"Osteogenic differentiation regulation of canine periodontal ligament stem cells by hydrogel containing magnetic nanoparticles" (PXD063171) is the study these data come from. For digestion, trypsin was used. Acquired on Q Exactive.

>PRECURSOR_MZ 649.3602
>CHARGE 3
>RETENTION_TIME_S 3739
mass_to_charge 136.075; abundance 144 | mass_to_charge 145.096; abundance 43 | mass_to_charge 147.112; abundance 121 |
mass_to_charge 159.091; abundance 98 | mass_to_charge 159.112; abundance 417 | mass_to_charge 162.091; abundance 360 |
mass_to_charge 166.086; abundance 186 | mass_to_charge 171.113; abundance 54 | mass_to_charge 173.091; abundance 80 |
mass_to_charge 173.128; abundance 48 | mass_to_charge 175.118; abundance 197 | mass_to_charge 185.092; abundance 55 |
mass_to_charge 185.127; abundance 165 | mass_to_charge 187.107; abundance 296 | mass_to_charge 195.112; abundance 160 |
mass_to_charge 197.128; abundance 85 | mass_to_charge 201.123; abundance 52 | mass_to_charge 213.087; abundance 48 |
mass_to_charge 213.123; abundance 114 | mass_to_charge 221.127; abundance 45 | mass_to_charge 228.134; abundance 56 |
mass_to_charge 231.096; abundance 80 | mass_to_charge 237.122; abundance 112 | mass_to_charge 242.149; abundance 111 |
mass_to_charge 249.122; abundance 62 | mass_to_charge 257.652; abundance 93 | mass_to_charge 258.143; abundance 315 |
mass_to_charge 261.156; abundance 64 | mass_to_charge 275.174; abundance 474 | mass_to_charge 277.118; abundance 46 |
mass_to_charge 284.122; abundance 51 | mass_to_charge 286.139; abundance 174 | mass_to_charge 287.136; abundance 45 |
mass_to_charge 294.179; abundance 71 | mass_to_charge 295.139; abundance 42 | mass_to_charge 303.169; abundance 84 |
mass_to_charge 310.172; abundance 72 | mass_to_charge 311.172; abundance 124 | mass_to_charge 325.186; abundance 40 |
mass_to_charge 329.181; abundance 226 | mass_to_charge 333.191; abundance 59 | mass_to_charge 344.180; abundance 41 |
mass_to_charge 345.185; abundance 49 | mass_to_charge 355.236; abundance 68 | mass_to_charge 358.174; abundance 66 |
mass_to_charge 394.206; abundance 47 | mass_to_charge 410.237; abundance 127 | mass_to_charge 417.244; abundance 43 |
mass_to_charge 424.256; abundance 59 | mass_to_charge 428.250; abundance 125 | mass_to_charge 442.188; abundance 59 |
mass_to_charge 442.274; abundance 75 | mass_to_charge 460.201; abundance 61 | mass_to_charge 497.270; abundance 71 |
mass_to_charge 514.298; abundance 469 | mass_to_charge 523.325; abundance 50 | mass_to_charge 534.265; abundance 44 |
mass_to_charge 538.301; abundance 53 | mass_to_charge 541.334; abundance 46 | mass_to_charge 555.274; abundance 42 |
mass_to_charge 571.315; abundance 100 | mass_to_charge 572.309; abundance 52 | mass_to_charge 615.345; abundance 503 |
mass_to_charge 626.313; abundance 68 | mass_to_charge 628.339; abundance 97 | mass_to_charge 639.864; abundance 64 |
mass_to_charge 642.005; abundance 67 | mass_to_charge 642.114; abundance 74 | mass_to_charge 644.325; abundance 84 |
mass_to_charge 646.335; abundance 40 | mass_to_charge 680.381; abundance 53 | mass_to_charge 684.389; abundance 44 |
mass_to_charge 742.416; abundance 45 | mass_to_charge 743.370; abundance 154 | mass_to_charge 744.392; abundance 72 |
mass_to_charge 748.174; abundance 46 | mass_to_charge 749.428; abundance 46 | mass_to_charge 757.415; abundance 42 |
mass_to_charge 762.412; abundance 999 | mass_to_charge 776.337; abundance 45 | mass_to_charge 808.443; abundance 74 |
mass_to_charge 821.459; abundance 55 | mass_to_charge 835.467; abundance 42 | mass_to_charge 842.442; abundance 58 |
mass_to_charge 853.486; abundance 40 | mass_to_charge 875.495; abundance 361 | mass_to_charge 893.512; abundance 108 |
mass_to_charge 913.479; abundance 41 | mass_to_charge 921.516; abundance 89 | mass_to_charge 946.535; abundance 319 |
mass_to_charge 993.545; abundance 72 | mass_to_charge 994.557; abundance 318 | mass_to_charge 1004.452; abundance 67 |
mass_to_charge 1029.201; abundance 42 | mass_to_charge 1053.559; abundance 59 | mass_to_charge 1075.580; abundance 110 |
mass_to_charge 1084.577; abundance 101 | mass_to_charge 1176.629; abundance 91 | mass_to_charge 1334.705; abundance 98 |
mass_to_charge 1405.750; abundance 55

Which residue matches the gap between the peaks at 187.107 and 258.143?
gap=71.036; residue=alanine (A); residue mass=71.037

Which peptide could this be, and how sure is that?
1) SVAAVLAGTTEAIFTPLER - secure, 99%

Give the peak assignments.
175.118 [y1], 417.244 [y3], 514.298 [y4], 257.652 [y4++], 615.345 [y5], 762.412 [y6], 875.495 [y7], 946.535 [y8], 1075.580 [y9], 1176.629 [y10], 1334.705 [y12], 187.107 [b2], 258.143 [b3], 329.181 [b4], 428.250 [b5], 541.334 [b6], 287.136 [y2-NH3], 497.270 [y4-NH3], 311.172 [b4-H2O], 410.237 [b5-H2O], 523.325 [b6-H2O], 853.486 [b10-H2O], 1053.559 [b12-H2O], 159.112 [a2], 171.113 [int(VA)], 185.127 [int(LA)], 213.087 [int(TE-H2O)], 221.127 [int(FT-CO)], 231.096 [int(TE)], 242.149 [int(VAA)], 249.122 [int(FT)], 355.236 [int(AAVL)]

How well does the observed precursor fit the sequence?
By calculation the m/z is 649.3580, which means an error of +3.5 ppm.

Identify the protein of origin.
Solute carrier family 25 member 51 (SLC25A51, A0A8I3NP86), residues 122 to 140.

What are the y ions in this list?
y1, y3, y4, y5, y6, y7, y8, y9, y10 and y12.